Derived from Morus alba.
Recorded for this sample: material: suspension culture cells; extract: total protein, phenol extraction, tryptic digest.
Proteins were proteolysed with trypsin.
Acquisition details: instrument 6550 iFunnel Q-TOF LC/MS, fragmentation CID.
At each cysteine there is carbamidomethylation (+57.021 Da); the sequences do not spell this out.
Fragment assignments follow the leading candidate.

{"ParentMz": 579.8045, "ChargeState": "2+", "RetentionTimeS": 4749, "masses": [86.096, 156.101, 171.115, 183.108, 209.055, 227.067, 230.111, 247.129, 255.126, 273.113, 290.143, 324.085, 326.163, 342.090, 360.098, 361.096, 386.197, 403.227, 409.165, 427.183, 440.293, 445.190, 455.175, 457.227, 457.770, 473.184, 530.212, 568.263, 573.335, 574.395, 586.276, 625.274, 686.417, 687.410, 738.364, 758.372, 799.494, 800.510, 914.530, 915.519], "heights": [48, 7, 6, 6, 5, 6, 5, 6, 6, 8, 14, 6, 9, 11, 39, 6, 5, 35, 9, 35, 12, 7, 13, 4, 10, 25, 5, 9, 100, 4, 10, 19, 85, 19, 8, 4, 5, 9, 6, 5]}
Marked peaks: 290.143 y2 +RD, 403.227 y3 +L, 573.335 y5 +GI, 686.417 y6 +L, 799.494 y7 +I, 914.530 y8 +D, 457.770 y8++, 360.098 b3 +EDD, 473.184 b4 +I, 586.276 b5 +L, 273.113 y2-NH3, 386.197 y3-NH3, 227.067 b2-H2O, 342.090 b3-H2O, 455.175 b4-H2O, 568.263 b5-H2O, 625.274 b6-H2O, 738.364 b7-H2O, 445.190 a4, 440.293 GILR internal, 457.227 DDIL internal, 86.096 L/I immonium
Proposed sequence: EDDILGILRD - 99%
Molecular formula: C49H83N13O19
Intensity explained: 76%
Bond coverage: 6 of 9
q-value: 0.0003
Measured neutral mass: 1157.594 Da
Residues the ladder does not order: E1-D2, G6-I7, R9-D10